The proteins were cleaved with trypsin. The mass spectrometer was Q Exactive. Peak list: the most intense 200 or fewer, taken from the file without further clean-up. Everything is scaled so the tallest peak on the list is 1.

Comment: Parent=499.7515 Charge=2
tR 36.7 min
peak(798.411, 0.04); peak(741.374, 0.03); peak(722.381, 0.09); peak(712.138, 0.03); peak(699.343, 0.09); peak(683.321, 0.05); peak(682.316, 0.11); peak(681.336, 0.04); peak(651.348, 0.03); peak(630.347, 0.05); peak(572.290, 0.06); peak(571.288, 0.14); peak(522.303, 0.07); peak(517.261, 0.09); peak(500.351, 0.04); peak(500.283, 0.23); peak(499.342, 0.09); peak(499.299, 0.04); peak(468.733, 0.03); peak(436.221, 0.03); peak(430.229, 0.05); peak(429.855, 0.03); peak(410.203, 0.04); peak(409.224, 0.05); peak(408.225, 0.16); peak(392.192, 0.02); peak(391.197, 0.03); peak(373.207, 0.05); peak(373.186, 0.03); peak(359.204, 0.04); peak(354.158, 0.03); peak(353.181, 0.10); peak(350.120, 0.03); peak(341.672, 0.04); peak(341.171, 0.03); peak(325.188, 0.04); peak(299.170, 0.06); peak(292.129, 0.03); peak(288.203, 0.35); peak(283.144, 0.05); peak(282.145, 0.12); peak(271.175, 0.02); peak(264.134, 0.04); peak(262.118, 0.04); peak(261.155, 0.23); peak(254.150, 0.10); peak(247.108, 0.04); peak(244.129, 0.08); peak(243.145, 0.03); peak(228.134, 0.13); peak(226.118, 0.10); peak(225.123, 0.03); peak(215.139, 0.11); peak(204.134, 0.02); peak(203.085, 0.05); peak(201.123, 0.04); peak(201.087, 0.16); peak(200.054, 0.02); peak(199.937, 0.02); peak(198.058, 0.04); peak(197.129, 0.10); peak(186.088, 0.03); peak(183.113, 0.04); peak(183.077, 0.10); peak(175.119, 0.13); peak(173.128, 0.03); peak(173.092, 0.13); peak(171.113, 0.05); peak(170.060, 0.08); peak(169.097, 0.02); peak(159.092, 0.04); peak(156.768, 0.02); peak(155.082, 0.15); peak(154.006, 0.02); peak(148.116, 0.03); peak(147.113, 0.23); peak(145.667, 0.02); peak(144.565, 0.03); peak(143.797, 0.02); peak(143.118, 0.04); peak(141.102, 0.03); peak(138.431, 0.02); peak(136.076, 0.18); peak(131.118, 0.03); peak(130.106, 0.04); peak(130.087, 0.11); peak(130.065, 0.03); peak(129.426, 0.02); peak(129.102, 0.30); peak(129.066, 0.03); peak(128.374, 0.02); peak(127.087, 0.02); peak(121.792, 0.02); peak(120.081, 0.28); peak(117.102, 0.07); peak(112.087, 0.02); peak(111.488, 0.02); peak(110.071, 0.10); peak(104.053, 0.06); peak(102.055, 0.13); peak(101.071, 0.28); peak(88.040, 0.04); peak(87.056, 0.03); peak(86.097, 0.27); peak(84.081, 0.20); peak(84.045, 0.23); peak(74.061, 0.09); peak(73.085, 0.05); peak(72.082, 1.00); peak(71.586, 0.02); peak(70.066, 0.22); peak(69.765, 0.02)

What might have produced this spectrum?
EAVQYFNK
Estimated probability: 0.99
Also possible: none

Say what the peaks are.
V immonium = 72.082, y1-H2O = 129.102, Q immonium = 101.071, F immonium = 120.081, y2 = 261.155, y1 = 147.113, E-H2O immonium = 84.045, K-NH3 immonium = 84.081, Y immonium = 136.076, b2 = 201.087, y3 = 408.225, y4 = 571.288, a2 = 173.092, a1 = 102.055, b3-H2O = 282.145, y5-NH3 = 682.316, y1-NH3 = 130.087, b2-H2O = 183.077, y5 = 699.343, y2-NH3 = 244.129, y4 isotope = 572.290, int(AVQ) = 299.170, V immonium isotope = 73.085, y5-NH3 isotope = 683.321, y6 = 798.411, b4-H2O = 410.203, y3-NH3 = 391.197, y2-H2O = 243.145, y1 isotope = 148.116, N immonium = 87.056

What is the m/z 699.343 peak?
The ion at m/z 699.343 is y5, corresponding to the last 5 residues (QYFNK), charge 1+.

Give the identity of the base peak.
m/z 72.082 = V immonium; the immonium ion of valine.

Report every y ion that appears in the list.
y1, y2, y3, y4, y5 and y6.

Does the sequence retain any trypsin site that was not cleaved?
None present.